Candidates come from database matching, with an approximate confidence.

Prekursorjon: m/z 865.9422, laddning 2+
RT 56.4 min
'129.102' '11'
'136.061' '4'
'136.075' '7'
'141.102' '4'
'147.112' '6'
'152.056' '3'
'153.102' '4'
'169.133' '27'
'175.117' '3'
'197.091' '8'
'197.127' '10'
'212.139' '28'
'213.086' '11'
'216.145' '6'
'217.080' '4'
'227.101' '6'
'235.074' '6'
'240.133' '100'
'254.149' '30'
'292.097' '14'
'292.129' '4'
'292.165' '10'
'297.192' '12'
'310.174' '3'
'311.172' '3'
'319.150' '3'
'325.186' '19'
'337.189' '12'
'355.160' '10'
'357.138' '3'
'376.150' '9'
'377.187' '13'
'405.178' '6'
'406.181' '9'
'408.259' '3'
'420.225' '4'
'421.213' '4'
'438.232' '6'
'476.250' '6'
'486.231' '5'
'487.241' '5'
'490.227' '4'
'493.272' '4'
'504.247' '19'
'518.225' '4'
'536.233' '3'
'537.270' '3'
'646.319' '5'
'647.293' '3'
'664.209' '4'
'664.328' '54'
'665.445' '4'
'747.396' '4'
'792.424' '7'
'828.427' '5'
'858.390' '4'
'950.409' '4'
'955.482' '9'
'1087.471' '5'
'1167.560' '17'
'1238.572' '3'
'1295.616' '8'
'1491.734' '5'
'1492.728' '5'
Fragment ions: 129.10 -> y(1)-18, 136.08 -> immonium Y, 147.11 -> y(1), 169.13 -> internal-PV-28, 197.13 -> internal-PV, 212.14 -> a(2), 213.09 -> internal-PD, 227.10 -> internal-PE, 240.13 -> b(2), 254.15 -> internal-PVG, 292.13 -> internal-QY, 292.17 -> y(2)-18, 310.17 -> y(2), 325.19 -> internal-PVGA, 337.19 -> b(3), 355.16 -> internal-PEQ, 376.15 -> internal-PDY, 438.23 -> y(3), 476.25 -> b(5)-17, 493.27 -> b(5), 518.23 -> internal-PEQY, 646.32 -> y(5)-18, 647.29 -> y(5)-17, 664.33 -> y(5), 792.42 -> y(6), 955.48 -> y(7), 1167.56 -> y(9), 1295.62 -> y(11), 1491.73 -> y(13), 1492.73 -> y(13) isotope
Suggested sequence: (+26)-VNPVGAPDYKPEQYK
Posterior probability: 90%
Precursor error: +1.3 ppm
Share of listed intensity explained: 70%
Cleavages seen: 11 of 14
Measured neutral mass: 1729.870 Da
Order taken from the database: V1-N2, P7-D8, P11-E12

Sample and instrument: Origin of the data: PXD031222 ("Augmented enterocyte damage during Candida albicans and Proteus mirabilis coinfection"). Species in the dataset: Candida albicans and Proteus mirabilis HI4320. Peptides were generated by digestion with trypsin. The measurements were made on Q Exactive HF.